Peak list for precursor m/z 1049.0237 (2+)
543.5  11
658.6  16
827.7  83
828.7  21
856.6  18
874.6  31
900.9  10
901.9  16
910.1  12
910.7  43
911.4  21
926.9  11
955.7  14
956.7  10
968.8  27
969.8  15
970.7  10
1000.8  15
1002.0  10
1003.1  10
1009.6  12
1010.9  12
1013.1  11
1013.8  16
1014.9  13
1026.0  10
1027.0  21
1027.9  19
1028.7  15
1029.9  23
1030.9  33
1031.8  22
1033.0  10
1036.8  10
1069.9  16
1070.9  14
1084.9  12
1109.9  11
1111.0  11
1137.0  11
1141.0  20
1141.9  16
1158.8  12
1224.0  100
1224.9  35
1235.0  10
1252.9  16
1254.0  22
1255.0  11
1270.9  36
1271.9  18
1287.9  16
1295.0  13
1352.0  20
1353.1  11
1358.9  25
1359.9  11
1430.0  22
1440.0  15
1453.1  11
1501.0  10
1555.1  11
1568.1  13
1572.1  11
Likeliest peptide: QAAALAAAAAEEEEIDPLADK
Match probability: 99%
Molecular formula: C89H145N23O35
Matched intensity: 21%
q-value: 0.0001
Observed mass: 2096.033 Da
Annotated peaks:
* 543.5 = y5
* 658.6 = y6
* 900.9 = y8
* 1029.9 = y9
* 1158.8 = y10
* 1270.9 = y11-NH3
* 1271.9 = y11-NH3 13C
* 1287.9 = y11
* 1358.9 = y12
* 1359.9 = y12 13C
* 1430.0 = y13
* 1440.0 = b15
* 1501.0 = y14
* 1555.1 = b16
* 1572.1 = y15

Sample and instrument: In terms of species, the sample is from Selaginella moellendorffii. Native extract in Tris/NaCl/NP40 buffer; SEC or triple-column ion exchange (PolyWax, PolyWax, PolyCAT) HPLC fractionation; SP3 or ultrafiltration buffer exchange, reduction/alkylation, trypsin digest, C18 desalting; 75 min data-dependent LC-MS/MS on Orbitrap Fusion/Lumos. Sample conditions: run type: fraction series; material: green tissue; extract: native protein extract, size exclusion chromatography; fraction: SEC fraction 20. Proteins were cut into peptides with trypsin. Which instrument? Orbitrap Fusion Lumos. Expect fragment mass errors of up to 0.5 m/z.